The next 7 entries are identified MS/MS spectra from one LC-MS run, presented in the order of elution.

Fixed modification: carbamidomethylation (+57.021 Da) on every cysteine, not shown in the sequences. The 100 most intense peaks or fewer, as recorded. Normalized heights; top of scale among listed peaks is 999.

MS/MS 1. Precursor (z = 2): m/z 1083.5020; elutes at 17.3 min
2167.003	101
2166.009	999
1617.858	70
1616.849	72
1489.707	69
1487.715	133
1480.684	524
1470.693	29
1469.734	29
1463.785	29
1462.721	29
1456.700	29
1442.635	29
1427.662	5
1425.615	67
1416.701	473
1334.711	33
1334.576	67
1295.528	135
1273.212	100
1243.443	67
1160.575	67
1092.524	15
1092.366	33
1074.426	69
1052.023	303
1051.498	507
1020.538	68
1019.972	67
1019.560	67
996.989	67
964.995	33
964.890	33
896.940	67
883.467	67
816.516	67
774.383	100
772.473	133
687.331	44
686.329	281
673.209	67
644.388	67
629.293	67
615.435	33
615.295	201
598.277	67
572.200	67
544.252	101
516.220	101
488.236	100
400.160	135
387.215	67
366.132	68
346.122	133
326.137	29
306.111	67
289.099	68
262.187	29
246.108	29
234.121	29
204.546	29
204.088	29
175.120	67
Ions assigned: y7 (772.473); y13 (1480.684); b3 +AGC (289.099); b5 +QV (516.220); b6 +V (615.295); b7 +A (686.329); y14-CH4SO (1487.715); precursor (2166.009); internal GCQ (346.122); b7 13C (687.331); precursor 13C (2167.003)
Top hit: AGCQVVAPSDM(+15.99)M(+15.99)DGRVEAIK (90%)
Bond coverage: 5 of 19

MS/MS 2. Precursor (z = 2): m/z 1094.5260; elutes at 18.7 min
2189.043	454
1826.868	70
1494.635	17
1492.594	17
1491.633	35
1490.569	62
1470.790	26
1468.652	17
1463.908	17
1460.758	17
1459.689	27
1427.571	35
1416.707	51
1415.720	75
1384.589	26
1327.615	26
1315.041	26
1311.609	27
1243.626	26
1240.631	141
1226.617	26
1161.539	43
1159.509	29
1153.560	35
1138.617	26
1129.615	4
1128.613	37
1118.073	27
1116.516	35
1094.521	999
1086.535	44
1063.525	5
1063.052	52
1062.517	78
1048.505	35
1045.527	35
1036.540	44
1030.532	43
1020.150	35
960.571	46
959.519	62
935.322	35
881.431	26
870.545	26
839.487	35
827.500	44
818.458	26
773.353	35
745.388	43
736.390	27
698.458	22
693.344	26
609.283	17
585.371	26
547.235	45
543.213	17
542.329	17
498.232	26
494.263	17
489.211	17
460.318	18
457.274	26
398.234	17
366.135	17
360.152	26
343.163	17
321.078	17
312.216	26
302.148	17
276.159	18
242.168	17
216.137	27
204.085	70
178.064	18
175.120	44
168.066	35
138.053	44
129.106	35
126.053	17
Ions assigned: y1 +R (175.120); y9 (1159.509); y12 +ESD (1490.569); b2 +SK (216.137); b4 +IQ (457.274); b5 +K (585.371); b6 +L (698.458); b7 +E (827.500); b10 +SDV (1128.613); precursor^2+ (1094.521); b10 13C (1129.615)
Top hit: SKIQKLESDVSAQM(+15.99)EYCR (90%)
Bond coverage: 8 of 17

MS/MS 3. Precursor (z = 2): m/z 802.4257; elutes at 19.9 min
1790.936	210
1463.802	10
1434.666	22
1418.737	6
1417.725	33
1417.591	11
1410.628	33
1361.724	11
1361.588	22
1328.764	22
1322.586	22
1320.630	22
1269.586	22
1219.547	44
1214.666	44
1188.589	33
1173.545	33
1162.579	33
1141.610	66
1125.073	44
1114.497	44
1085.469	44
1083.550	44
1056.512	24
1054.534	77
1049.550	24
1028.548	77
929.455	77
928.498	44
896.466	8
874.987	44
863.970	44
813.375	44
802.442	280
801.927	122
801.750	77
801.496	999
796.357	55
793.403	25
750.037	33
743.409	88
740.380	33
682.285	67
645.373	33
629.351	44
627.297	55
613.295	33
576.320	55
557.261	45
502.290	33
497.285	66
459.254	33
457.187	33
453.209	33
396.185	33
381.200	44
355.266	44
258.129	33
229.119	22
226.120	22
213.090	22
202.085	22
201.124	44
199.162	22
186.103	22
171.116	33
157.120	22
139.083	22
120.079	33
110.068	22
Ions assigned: y6 (743.409); y8 +AD (929.455); y9 +V (1028.548); y11 +SV (1214.666); y12 +F (1361.724); b6 (576.320); b12 (1188.589); b3-NH3 (226.120); imm(F) (120.079)
Top hit: GKGFSVVADTPELQR (90%)
Bond coverage: 6 of 14

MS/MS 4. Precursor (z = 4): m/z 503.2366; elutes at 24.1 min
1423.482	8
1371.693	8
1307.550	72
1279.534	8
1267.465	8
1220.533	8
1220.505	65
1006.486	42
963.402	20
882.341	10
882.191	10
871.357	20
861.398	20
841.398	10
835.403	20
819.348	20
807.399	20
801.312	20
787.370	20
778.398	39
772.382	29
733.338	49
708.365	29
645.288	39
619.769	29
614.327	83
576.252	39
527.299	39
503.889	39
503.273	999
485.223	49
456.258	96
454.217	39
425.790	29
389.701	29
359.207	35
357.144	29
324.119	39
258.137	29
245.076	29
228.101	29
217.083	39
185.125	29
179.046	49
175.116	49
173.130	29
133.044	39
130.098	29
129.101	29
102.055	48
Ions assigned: y1 +R (175.116); y3 +PS (359.207); y4 +P (456.258); y5 +A (527.299); y6 +S (614.327); y8 +SA (772.382); b8 (778.398); b8^2+ (389.701); b9^2+ +E (454.217); b11^2+ +ED (576.252); b12^2+ +S (619.769); y17-H2O^2+ (819.348); b12-H2O (1220.533); b13-H2O (1307.550); imm(E) (102.055)
Top hit: RTPHSGAAEEDSSASAPPSR (90%)
Bond coverage: 9 of 19

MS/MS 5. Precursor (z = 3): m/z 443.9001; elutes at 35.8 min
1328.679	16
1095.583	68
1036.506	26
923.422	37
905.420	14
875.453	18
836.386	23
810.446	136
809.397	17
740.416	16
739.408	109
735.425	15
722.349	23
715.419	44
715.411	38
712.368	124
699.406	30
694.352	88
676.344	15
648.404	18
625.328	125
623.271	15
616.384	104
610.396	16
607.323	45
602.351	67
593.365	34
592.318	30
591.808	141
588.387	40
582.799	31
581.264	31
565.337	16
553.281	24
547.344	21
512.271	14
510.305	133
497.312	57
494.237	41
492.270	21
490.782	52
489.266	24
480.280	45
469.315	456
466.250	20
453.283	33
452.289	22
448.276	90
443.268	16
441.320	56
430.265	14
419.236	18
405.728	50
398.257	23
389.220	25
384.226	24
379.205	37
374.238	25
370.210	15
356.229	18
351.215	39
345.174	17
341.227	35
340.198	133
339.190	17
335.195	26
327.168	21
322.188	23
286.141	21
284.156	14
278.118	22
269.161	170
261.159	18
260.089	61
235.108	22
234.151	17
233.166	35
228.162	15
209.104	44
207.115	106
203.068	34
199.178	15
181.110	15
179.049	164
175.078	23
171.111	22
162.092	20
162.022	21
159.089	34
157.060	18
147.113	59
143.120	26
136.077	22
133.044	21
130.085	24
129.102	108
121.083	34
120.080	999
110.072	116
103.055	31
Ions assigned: y1 +K (147.113); y7 (810.446); y7^2+ (405.728); y9^2+ +GI (490.782); y10 +D (1095.583); y11^2+ +S (591.808); b2 +FS (235.108); y1-H2O (129.102); y1-NH3 (130.085); y11-H2O^2+ (582.799); a2 (207.115); internal SDG (260.089); internal DGI (286.141); imm(F) (120.080); imm(F) 13C (121.083)
Top hit: FSDGIIFAM(+15.99)KGK (90%)
Bond coverage: 5 of 11

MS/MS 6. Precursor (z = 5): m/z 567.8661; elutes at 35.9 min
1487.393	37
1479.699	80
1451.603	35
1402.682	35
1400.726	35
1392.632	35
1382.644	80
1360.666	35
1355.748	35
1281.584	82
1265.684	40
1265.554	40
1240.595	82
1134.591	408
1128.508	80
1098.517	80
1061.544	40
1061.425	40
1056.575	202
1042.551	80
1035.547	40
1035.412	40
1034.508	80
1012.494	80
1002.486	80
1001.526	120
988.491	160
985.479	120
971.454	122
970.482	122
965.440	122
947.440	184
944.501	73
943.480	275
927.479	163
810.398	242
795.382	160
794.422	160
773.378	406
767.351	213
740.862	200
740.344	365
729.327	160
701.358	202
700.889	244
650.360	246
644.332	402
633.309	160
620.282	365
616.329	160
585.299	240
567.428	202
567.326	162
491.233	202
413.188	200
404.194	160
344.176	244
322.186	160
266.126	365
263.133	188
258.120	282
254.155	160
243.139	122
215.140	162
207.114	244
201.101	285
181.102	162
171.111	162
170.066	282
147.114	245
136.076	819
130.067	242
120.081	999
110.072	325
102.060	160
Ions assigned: y1 +K (147.114); y5 (650.360); y6 +C (810.398); y10 (1281.584); y11 +T (1382.644); y12 +P (1479.699); y12^2+ (740.344); b2 +HQ (266.126); b4 +PQ (491.233); b5 +E (620.282); b6 +F (767.351); b8 +PT (965.440); b9 +Y (1128.508); y8-H2O (1034.508); b8-H2O (947.440); imm(H) (110.072); imm(F) (120.081); imm(Y) (136.076)
Top hit: HQPQEFPTYVEPTNDEICEAFRK (99%)
Bond coverage: 12 of 22

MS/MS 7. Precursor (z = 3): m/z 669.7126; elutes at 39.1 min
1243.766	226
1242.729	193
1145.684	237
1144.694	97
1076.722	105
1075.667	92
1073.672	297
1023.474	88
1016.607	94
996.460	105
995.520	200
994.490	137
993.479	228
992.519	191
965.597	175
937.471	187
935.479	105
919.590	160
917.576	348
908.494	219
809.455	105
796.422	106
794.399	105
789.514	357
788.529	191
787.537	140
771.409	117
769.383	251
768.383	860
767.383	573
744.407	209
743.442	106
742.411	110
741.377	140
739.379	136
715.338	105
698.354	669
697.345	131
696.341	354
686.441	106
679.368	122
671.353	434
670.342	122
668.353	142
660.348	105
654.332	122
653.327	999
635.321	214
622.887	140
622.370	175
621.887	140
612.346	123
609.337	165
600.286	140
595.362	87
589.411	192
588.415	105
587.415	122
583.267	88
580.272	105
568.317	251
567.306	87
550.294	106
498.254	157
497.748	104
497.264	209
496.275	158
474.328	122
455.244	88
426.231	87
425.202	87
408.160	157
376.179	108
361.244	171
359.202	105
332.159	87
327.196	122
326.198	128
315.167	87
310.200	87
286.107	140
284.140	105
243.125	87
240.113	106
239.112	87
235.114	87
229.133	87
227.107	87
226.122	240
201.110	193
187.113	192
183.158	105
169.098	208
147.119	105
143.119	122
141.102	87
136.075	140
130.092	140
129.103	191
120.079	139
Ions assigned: y3 +TIK (361.244); y4 +L (474.328); y5 +L (587.415); y7 +SI (787.537); b6 (567.306); b7 +E (696.341); b8 +A (767.383); b10 +PA (935.479); y1-H2O (129.103); a7 (668.353); b7 13C (697.345)
Top hit: RGPGQAEAPAGVESILLTIK (90%)
Bond coverage: 8 of 19

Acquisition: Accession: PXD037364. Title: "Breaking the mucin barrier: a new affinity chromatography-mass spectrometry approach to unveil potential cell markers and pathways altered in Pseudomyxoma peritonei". Organisms in this study: Homo sapiens and Trypanosoma cruzi cruzi. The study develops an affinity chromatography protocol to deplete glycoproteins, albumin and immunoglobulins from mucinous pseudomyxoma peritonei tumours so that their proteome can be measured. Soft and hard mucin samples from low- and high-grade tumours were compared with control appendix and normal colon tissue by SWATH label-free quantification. Digestion was done with trypsin. The data come from TripleTOF 6600.